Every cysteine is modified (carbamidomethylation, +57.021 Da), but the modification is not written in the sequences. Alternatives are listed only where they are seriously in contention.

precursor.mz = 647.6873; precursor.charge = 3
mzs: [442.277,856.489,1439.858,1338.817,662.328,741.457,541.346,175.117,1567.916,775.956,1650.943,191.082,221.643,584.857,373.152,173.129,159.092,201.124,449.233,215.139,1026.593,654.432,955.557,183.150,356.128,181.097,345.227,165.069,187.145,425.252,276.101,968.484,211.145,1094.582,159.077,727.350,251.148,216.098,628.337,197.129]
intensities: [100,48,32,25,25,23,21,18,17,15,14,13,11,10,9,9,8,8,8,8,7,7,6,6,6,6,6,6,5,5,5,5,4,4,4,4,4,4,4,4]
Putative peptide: EPM[Oxidation]QTGIK[Methyl]AVDSLVPIGR
Reliability: 50%
Not ruled out: EP[Oxidation]MQTGIK[Methyl]AVDSLVPIGR 35%
Localization is not certain.
Protein match: ATP synthase F(1) complex subunit alpha, mitochondrial (ATP5F1A, P25705); Residues: 187-204; Species: Homo sapiens; Measured neutral mass: 1940.040 Da
Peak identities (best match): 175.117: y1 | 345.227: y3 | 442.277: y4 | 221.643: y4^2 | 541.346: y5 | 654.432: y6 | 741.457: y7 | 856.489: y8 | 955.557: y9 | 1026.593: y10 | 584.857: y11^2 | 1338.817: y13 | 1439.858: y14 | 1567.916: y15 | 425.252: y4-17 | 775.956: y15-17^2 | 356.128: b3-18 | 449.233: b8-18^2 | 968.484: b9-18 | 159.077: internal TG | 173.129: internal SL-28 | 183.150: internal PI-28 | 197.129: internal VP | 201.124: internal SL | 211.145: internal PI | 276.101: internal M[Oxidation]Q | 373.152: internal PM[Oxidation]Q

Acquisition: Sample source (organism): Homo sapiens. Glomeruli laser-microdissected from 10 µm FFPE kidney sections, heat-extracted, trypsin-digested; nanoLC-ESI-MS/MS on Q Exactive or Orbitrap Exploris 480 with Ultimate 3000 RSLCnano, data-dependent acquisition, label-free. Experimental condition: material: kidney allograft glomeruli (laser-microdissected, FFPE). enzyme=trypsin.